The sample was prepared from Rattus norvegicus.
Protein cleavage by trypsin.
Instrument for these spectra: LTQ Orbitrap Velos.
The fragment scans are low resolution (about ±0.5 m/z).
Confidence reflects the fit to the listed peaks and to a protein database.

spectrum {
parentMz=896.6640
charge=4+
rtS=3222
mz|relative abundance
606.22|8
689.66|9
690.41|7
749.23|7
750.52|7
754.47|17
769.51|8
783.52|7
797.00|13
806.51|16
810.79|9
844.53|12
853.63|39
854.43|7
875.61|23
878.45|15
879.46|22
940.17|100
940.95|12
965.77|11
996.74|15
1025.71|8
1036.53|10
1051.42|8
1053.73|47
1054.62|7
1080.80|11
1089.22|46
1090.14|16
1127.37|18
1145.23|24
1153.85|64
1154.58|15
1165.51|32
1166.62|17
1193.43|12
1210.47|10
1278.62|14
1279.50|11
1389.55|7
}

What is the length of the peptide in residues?
Peptide length = 31 residues.

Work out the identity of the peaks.
y10 at 1193.43; y13++ at 754.47; y15++ at 875.61; y16++ at 940.17; y17++ at 996.74; y18++ at 1053.73; y19++ at 1089.22; y20++ at 1153.85; y20+++ at 769.51; y21++ at 1210.47; b5 at 606.22; b7 at 806.51; b9 at 1036.53; b10 at 1165.51; b11 at 1278.62; b14++ at 797.00; b15++ at 853.63; b10 13C at 1166.62; b11 13C at 1279.50

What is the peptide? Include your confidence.
KADYQTVDDEIEANIEEIEANEEDIGDGFRR
Probability: 99%

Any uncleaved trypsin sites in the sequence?
2, located after K1 and R30.

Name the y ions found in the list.
y10, y13, y15, y16, y17, y18, y19, y20 and y21.

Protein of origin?
Calpain-2 catalytic subunit (Capn2, Q07009), residues 506 to 536.

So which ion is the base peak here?
The peak at m/z 940.17 is assigned to y16++, which represents the last 16 residues (EEIEANEEDIGDGFRR), charge 2+.